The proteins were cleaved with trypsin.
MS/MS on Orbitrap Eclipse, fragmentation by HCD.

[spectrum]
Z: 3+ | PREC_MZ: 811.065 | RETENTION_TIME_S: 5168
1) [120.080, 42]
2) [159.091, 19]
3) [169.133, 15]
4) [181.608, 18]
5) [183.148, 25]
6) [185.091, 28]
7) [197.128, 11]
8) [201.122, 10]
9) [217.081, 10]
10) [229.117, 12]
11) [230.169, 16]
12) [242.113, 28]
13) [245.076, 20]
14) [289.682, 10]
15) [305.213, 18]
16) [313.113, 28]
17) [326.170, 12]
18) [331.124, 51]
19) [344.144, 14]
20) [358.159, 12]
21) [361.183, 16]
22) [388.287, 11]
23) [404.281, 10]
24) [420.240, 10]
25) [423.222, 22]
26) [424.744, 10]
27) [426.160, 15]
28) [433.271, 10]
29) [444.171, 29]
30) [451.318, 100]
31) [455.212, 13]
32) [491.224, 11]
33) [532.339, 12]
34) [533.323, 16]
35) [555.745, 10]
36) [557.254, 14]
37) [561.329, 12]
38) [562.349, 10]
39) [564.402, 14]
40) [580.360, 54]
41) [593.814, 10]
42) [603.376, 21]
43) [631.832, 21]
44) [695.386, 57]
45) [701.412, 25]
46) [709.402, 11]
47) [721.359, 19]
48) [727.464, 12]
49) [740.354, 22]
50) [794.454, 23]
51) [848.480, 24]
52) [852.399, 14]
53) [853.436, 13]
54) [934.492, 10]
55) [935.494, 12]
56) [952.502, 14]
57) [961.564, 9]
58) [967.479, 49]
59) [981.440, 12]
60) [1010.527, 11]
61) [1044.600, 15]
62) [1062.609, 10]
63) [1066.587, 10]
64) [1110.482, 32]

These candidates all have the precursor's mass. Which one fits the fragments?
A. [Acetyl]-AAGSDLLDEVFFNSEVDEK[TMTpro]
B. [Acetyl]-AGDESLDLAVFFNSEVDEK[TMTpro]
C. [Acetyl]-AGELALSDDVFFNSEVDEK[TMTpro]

Answer: A

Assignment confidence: very strong, 99%
Explained peaks:
451.32  y1
580.36  y2
695.39  y3
794.45  y4
1010.53  y6
185.09  b2
242.11  b3
444.17  b5
557.25  b6
562.35  y2-H2O
426.16  b5-H2O
313.11  int(NSE-H2O)
331.12  int(NSE)
344.14  int(DEV)
358.16  int(LDE)
120.08  F immonium
305.21  whole tag